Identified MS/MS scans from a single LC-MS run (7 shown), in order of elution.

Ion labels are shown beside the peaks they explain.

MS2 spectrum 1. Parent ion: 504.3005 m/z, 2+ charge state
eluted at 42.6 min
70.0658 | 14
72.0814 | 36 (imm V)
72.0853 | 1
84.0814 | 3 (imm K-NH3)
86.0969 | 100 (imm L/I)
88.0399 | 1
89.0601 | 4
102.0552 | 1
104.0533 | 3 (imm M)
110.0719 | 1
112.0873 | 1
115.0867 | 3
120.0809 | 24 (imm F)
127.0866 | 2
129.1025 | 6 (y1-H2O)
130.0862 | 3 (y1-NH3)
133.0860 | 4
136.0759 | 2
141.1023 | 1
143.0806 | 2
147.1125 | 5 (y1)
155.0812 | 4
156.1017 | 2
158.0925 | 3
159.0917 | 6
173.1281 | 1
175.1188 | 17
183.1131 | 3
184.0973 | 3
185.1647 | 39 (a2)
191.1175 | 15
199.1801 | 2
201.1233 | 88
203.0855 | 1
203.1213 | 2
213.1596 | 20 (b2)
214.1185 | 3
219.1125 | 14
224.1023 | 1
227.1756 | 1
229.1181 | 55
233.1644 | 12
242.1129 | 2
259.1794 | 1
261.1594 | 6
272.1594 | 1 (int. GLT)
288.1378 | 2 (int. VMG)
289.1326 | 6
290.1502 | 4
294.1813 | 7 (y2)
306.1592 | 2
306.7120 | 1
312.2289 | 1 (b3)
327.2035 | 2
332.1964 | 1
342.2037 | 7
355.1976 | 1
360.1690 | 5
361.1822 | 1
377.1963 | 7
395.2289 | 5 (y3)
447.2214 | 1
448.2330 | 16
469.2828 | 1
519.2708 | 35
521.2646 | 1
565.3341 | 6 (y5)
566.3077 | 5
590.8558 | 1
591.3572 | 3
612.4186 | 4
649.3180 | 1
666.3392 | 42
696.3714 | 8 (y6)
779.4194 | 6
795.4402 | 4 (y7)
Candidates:
  VLVMGLTFK - secure, 99%
Intensity explained: 39%
From protein: WbgT (wbgT, M4WNF2)
Position in protein: 329-337
Organism: Salmonella typhi

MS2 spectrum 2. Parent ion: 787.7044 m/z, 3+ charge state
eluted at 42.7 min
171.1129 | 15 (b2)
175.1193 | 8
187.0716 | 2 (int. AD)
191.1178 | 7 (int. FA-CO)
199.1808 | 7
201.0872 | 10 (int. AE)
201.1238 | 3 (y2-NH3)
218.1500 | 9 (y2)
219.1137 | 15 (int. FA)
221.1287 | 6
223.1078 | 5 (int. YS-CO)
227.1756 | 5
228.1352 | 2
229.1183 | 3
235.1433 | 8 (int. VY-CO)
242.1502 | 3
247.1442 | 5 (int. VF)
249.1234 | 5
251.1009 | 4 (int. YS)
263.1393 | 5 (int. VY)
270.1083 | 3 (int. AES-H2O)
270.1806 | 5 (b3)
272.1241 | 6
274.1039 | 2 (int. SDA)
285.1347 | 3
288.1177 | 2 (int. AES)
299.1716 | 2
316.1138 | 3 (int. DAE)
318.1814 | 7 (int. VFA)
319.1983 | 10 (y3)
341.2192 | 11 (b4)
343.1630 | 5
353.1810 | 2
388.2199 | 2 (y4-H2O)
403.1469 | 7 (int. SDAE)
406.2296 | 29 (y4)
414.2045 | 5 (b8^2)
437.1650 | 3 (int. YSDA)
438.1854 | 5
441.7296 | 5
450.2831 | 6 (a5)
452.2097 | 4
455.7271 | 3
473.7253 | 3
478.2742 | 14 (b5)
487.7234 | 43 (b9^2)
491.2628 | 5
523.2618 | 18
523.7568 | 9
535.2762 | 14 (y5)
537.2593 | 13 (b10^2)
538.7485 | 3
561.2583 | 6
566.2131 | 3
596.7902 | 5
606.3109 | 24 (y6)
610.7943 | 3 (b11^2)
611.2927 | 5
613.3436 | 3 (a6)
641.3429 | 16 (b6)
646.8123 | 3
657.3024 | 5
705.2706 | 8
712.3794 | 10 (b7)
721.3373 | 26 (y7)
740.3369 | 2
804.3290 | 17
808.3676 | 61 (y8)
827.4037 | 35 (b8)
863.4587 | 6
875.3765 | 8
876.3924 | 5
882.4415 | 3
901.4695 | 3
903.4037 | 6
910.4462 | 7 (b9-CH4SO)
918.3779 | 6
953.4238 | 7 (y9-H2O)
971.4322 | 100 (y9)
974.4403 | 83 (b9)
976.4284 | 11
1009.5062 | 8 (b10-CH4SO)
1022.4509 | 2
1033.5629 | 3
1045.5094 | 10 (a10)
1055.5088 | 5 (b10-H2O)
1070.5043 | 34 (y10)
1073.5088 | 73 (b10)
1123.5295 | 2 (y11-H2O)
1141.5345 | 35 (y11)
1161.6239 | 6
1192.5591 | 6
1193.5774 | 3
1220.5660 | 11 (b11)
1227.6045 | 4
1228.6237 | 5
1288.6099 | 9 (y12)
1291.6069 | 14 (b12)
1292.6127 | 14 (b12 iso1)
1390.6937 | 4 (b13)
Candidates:
  AVVAHYADM(ox)VFAVYSDAESTAK - secure, 99%
Intensity explained: 78%

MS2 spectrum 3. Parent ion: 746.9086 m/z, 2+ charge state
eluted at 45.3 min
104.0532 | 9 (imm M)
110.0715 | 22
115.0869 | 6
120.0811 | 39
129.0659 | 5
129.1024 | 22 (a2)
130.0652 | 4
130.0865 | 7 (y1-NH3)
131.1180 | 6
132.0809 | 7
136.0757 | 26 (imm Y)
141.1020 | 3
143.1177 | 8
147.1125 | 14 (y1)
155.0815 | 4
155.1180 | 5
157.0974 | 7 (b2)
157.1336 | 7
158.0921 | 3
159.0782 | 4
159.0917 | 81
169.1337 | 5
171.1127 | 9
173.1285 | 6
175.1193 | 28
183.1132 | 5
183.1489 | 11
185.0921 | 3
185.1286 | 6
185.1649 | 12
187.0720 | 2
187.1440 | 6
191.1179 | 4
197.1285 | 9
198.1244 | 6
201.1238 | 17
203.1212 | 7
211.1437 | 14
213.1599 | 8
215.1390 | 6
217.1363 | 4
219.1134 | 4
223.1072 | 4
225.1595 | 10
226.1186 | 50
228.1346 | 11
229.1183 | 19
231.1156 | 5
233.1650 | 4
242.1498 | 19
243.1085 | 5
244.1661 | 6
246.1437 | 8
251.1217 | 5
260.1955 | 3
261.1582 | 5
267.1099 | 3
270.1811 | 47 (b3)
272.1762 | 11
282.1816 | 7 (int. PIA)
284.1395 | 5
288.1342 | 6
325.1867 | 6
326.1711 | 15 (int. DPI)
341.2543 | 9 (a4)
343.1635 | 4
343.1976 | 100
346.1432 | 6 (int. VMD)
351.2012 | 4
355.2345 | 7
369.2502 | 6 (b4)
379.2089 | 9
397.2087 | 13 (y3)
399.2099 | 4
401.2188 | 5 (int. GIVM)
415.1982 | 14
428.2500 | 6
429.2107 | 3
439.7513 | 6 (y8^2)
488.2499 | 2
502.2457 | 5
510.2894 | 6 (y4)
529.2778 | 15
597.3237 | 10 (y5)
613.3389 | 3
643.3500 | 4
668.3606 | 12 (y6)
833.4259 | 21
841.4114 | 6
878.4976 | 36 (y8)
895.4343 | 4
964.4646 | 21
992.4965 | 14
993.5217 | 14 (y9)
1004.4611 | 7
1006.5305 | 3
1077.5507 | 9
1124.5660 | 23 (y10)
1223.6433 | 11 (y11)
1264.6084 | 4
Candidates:
  VGIVMDPIASISYK - secure, 99%
Intensity explained: 27%

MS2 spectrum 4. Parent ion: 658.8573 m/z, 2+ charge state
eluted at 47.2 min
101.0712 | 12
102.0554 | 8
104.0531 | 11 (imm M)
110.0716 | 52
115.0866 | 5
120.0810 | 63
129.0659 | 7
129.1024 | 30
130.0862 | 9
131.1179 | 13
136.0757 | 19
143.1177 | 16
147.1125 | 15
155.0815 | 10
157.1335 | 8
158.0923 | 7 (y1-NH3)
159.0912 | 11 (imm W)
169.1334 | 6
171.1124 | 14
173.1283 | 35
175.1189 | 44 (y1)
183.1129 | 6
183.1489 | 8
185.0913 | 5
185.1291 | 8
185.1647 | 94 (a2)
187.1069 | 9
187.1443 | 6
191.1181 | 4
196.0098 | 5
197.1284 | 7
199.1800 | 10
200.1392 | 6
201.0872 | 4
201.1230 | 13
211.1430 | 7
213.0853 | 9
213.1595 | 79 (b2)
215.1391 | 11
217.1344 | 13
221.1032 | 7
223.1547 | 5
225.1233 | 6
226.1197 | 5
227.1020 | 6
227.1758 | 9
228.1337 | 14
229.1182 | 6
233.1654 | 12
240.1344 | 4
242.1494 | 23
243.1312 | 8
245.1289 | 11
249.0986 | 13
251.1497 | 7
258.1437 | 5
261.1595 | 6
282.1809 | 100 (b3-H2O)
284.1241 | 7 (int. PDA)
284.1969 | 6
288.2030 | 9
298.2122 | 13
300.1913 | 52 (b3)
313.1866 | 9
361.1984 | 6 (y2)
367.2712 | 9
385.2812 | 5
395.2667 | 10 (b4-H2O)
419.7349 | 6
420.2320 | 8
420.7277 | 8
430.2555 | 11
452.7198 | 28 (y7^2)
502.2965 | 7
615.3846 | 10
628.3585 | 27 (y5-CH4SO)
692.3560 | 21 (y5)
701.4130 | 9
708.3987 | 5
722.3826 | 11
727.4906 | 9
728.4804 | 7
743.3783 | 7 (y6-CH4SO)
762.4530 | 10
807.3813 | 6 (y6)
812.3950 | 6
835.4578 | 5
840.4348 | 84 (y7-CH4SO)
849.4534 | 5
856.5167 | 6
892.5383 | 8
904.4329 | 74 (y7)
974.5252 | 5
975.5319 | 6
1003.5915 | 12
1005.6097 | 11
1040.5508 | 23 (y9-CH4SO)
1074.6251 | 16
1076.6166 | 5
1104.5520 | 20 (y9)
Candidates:
  LVSIPDALM(ox)WR - secure, 99%
Intensity explained: 46%

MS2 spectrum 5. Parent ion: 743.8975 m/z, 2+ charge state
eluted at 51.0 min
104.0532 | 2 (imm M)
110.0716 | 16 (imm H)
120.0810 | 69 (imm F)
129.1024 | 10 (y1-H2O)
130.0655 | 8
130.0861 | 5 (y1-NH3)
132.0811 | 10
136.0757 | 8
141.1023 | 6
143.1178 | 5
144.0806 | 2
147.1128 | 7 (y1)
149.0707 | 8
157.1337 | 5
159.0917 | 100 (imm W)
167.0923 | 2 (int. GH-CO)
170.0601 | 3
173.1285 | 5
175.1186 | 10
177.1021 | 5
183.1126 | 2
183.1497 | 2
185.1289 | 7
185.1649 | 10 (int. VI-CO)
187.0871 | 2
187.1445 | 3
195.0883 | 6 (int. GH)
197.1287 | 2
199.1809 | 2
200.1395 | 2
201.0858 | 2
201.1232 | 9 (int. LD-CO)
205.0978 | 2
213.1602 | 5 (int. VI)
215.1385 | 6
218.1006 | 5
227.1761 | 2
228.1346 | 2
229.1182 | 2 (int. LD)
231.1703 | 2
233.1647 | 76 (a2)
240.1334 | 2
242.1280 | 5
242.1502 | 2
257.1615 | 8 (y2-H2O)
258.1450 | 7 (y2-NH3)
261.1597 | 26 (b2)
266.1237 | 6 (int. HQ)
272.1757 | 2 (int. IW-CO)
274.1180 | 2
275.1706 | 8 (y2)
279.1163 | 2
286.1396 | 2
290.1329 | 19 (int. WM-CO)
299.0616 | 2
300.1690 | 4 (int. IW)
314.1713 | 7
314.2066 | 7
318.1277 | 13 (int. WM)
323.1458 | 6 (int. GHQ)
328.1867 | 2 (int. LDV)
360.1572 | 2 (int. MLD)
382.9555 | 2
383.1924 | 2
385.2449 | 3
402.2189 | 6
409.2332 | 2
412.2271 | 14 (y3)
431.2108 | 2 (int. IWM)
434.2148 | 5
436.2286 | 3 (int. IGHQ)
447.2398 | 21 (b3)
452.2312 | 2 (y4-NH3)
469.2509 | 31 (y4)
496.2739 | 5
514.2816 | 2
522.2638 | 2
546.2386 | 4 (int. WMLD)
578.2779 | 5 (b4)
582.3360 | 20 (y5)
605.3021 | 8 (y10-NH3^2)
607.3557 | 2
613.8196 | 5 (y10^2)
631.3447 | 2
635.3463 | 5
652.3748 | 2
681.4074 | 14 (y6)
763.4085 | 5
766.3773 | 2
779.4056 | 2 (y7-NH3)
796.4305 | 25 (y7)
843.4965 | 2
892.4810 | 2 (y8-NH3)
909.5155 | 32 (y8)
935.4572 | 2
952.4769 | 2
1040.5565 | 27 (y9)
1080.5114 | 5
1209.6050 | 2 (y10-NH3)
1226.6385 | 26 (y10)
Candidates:
  FIWMLDVIGHQK - secure, 99%
Intensity explained: 77%

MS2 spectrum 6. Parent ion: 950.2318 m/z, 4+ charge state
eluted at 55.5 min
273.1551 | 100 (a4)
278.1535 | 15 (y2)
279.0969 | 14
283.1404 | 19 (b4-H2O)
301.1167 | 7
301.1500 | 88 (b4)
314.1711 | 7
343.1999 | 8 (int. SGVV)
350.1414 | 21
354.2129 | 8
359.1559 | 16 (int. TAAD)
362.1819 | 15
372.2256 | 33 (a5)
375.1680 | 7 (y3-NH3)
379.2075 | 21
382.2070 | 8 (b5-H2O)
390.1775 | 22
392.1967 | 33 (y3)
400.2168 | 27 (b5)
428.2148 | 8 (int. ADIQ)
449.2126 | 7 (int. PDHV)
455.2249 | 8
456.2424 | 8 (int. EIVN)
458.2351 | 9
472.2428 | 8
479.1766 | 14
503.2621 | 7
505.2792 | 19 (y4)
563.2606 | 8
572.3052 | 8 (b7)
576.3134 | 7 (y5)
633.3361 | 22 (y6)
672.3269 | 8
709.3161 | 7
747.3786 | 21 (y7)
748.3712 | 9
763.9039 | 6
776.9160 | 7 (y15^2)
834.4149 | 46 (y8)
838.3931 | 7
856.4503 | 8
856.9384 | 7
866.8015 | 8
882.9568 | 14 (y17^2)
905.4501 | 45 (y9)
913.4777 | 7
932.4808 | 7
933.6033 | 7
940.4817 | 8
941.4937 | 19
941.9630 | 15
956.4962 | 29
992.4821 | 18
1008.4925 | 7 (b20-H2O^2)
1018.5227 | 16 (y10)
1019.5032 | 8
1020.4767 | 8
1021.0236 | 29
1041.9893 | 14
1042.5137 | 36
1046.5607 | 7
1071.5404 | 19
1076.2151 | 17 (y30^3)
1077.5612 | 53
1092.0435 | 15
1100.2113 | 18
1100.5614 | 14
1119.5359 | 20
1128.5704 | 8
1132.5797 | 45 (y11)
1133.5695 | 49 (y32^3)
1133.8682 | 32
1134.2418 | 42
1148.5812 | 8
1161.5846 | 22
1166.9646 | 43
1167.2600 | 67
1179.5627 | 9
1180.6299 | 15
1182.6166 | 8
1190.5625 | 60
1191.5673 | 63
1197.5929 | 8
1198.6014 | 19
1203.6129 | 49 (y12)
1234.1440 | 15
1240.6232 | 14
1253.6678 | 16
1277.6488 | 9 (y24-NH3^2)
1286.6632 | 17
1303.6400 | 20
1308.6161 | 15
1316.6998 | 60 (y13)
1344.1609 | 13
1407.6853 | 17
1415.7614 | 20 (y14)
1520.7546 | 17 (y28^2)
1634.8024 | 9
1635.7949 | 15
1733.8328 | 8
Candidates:
  GSGVVTAADIQLDHDVEIVNPDHVIANLASNGALNMK - secure, 99%
Intensity explained: 43%

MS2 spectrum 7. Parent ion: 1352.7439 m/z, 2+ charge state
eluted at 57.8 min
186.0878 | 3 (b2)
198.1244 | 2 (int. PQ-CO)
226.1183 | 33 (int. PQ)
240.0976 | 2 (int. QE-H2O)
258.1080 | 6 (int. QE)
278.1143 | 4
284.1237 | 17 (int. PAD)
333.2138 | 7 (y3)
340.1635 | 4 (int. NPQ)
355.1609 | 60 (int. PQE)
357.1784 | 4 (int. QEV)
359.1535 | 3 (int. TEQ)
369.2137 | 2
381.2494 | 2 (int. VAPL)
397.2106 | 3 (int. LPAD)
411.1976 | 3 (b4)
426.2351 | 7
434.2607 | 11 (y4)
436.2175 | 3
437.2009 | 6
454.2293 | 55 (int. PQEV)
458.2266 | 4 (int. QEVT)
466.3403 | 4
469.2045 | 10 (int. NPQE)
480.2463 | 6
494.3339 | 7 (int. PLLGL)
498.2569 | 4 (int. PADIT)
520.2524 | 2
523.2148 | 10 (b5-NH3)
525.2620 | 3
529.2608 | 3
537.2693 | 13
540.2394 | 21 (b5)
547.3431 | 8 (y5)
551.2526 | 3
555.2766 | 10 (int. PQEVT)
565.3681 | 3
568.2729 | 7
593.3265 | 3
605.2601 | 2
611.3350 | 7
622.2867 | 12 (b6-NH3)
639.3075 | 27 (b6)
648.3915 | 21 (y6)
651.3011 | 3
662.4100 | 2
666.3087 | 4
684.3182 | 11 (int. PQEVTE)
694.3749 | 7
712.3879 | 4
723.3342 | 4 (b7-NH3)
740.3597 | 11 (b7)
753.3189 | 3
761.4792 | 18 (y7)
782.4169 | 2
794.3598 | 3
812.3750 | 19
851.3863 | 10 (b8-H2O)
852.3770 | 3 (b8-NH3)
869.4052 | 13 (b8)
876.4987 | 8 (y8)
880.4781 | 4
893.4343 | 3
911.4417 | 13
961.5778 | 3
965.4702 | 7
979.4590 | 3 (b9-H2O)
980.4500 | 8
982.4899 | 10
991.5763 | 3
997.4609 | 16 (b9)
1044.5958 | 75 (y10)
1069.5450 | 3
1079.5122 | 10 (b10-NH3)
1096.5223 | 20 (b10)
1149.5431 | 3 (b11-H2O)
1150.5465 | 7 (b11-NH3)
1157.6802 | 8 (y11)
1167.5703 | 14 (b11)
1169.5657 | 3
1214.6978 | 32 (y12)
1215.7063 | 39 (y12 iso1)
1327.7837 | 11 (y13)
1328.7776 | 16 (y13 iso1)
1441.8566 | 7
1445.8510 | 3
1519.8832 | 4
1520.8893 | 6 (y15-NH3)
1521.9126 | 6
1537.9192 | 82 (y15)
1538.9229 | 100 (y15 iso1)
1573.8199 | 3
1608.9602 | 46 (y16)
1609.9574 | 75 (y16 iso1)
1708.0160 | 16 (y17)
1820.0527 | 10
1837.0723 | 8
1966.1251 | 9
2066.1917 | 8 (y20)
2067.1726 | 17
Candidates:
  ANPQEVTEQVAPLLGLPADITLTSVK - secure, 99%
Intensity explained: 81%

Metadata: Digestion protease: trypsin. The instrument used was Q Exactive.